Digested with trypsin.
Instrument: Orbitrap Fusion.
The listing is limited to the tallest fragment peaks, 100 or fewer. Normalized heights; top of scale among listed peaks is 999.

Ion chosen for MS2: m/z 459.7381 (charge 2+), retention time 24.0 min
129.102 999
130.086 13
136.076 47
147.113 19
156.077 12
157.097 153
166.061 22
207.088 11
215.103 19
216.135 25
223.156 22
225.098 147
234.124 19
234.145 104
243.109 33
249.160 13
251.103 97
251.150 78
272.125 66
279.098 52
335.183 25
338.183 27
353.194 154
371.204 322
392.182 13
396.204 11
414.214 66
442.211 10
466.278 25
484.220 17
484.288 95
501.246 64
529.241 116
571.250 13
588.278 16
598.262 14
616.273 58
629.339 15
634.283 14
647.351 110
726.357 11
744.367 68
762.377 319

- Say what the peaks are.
  129.102: a2, 130.086: y1-NH3, 136.076: Imm-Y, 147.113: y1, 157.097: b2, 207.088: int(HS-H2O), 215.103: int(VD), 216.135: y2-H2O, 223.156: int(IH-CO), 225.098: int(HS), 234.145: y2, 251.103: int(DY-CO), 251.150: int(IH), 272.125: b3, 279.098: int(DY), 338.183: int(IHS), 353.194: y3-H2O, 371.204: y3, 392.182: int(DYI), 414.214: int(YIH), 466.278: y4-H2O, 484.288: y4, 501.246: int(YIHS), 529.241: int(DYIH), 629.339: y5-H2O, 647.351: y5, 744.367: y6-H2O, 762.377: y6

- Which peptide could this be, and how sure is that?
  GVDYIHSK
Est. probability: 0.99

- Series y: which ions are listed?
  y1, y2, y3, y4, y5 and y6.